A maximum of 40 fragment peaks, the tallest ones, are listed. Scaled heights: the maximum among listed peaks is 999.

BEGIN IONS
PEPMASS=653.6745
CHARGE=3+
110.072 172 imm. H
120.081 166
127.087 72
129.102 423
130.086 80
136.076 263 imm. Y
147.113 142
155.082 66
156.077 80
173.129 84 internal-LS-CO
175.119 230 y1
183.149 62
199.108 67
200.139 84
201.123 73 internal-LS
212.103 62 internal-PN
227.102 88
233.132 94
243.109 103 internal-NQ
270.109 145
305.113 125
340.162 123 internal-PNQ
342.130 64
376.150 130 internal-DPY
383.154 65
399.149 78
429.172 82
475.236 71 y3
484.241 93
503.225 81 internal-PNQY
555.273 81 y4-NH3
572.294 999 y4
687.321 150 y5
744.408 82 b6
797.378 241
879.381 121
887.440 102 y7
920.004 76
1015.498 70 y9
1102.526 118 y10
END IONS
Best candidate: KLPNQYLSGASLDPYHR
How sure: 0.99
Competing matches: none close
Modified residues: none
Precursor mass error: +0.3 ppm
Explained intensity: 54%
Backbone bonds with an ion: 8 of 16
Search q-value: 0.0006

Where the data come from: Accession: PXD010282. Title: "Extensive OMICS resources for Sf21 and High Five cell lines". Organisms in this study: Spodoptera frugiperda and Trichoplusia ni. Experimental condition: strain: Sf21; material: cells; extract: tryptic peptides, high pH reversed-phase prefractionated; method: MaxQuant Andromeda peak list, HCD FTMS. Enzyme used for proteolysis: trypsin. Peaks come from MaxQuant's processed lists, in which most multiply charged fragments are given as 1+.